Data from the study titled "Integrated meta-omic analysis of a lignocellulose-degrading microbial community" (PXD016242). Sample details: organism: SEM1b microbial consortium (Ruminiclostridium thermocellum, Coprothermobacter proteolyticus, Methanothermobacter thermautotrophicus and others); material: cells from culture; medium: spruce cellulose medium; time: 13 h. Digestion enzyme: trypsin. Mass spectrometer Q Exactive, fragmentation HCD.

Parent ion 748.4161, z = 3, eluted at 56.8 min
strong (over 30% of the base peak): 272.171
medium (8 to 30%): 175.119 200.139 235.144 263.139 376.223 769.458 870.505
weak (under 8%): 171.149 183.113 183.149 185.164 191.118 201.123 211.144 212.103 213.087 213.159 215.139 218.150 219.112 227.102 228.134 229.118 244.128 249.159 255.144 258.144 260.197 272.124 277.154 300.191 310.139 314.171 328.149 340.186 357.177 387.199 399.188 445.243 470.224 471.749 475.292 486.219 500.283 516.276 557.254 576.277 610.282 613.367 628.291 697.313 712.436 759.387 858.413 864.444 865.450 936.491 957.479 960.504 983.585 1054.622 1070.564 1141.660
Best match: VYLVSPETAAASAITGVLIDPR - 99%
Modified residues: none
Molecular formula: C101H167N25O32
Intensity explained: 74%
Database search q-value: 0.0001
Protein match: Aconitate hydratase (Cthe_3158, A3DK74)
Location: 392-413
Protein's organism: Acetivibrio thermocellus
Observed mass: 2242.226 Da
Identified fragments: 175.119 y1 | 185.164 internal LV-CO | 201.123 internal ID-CO | 213.087 internal DP | 213.159 internal LV | 215.139 internal IT | 227.102 internal PE | 229.118 internal ID | 235.144 a2 | 244.128 internal TAA | 249.159 internal YL-CO | 255.144 y2-NH3 | 258.144 internal TGV | 263.139 b2 | 272.171 y2 | 277.154 internal YL | 300.191 internal LVS | 310.139 internal PET-H2O | 328.149 internal PET | 376.223 b3 | 387.199 y3 | 399.188 internal PETA | 470.224 internal PETAA | 475.292 b4 | 500.283 y4 | 613.367 y5 | 712.436 y6 | 769.458 y7 | 870.505 y8 | 960.504 b9 | 983.585 y9 | 1054.622 y10 | 1141.660 y11